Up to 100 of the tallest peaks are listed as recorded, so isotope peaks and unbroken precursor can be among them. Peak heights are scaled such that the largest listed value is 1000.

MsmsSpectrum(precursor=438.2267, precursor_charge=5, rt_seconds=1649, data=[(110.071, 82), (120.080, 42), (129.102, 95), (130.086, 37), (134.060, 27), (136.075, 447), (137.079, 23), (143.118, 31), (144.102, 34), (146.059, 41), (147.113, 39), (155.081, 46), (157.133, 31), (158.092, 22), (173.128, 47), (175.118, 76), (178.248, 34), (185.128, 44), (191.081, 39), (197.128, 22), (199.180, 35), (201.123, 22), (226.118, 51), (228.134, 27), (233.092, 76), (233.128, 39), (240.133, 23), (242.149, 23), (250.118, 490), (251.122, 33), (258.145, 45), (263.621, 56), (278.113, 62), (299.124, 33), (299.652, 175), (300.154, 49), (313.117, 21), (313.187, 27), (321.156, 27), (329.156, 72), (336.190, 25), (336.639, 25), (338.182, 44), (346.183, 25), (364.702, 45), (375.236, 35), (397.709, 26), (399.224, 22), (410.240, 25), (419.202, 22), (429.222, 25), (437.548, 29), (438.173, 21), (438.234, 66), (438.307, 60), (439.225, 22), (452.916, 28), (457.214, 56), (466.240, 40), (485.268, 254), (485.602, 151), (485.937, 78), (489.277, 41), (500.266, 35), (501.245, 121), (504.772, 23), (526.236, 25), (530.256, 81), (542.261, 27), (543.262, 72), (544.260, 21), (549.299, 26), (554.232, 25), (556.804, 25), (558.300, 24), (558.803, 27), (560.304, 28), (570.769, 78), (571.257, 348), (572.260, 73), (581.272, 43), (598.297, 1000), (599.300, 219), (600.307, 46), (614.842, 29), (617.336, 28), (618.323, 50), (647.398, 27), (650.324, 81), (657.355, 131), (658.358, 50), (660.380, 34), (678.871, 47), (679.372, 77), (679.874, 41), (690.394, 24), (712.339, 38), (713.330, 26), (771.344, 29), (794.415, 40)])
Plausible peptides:
- (cam)-RDQNYPGAIAIHHPNVAEK	0.50
- RD(cam)QNYPGAIAIHHPNVAEK	0.20
Measured neutral mass: 2186.097 Da
Ion assignments for the first candidate:
- Imm-H, 110.071
- y1-H2O, 129.102
- y1-NH3, 130.086
- Imm-Y, 136.075
- Imm-Y M+1, 137.079
- y1, 147.113
- internal PGA, 226.118
- internal GAI, 242.149
- y2-H2O, 258.145
- internal VAE, 300.154
- internal GAIA, 313.187
- b2, 329.156
- y7++, 397.709
- internal PGAIA, 410.240
- a3, 429.222
- y13+++, 452.916
- b3, 457.214
- y8++, 466.240
- y14+++, 485.268
- y14+++ M+1, 485.602
- y14+++ M+2, 485.937
- a4, 543.262
- y10-H2O++, 549.299
- b4-NH3, 554.232
- y10++, 558.300
- y10++ M+1, 558.803
- y5, 560.304
- b4, 571.257
- b4 M+1, 572.260
- y11++, 614.842
- y6, 657.355
- y6 M+1, 658.358
- y13++, 678.871
- y7, 794.415

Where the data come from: The biological material was derived from Homo sapiens. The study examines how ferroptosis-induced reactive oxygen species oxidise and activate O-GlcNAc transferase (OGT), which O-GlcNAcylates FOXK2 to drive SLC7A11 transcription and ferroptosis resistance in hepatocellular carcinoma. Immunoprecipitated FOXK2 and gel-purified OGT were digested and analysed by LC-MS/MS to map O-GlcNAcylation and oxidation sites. FOXK2 immunoprecipitates digested by S-Trap with trypsin/LysC; OGT gel bands in-gel trypsin digested, C8 ZipTip cleanup. nanoAcquity UPLC C18 nanoLC on Orbitrap Fusion Lumos; HCD-product-dependent EThcD for FOXK2, HCD for OGT. Experimental condition: material: immunoprecipitated FOXK2 protein; extract: FOXK2 immunoprecipitation, S-Trap digest. Digestion enzyme: trypsin. Mass spectrometer Orbitrap Fusion Lumos, fragmentation HCD.